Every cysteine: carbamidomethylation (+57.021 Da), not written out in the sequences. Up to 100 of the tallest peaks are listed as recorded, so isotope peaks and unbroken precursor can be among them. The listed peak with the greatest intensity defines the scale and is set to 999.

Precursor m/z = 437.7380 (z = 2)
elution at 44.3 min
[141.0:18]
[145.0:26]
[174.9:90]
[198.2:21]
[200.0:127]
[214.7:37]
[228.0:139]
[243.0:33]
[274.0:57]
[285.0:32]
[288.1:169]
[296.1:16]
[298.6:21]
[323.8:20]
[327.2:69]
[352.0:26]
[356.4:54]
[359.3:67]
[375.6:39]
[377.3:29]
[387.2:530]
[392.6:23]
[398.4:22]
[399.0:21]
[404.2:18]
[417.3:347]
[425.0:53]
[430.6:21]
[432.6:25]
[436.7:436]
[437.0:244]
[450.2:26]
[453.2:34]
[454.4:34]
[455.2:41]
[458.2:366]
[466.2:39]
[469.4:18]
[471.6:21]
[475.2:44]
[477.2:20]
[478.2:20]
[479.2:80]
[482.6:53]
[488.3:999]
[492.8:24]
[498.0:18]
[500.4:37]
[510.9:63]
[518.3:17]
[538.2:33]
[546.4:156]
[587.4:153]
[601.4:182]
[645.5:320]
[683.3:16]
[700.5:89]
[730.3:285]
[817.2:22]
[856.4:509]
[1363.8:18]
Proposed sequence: GSELAEIR
Probability: 99%
Calculated mass: 873.4556 Da; Share of listed intensity explained: 50%; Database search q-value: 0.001; Precursor neutral mass: 873.461 Da
Ion assignments: 145.0 = b2, 274.0 = b3, 288.1 = y2, 359.3 = a4, 387.2 = b4, 417.3 = y3, 458.2 = b5, 488.3 = y4, 587.4 = b6, 601.4 = y5, 700.5 = b7, 730.3 = y6

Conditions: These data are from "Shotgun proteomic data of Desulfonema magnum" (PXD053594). Taxonomy: Desulfonema magnum str. Montpellier. Sample details: material: cells; medium: propionate; extract: whole-cell lysate, in-solution tryptic digest (shotgun). Digestion enzyme: trypsin. The mass spectrometer used for acquisition was Bruker Daltonics amaZon series. Fragment tolerance: 0.5 m/z.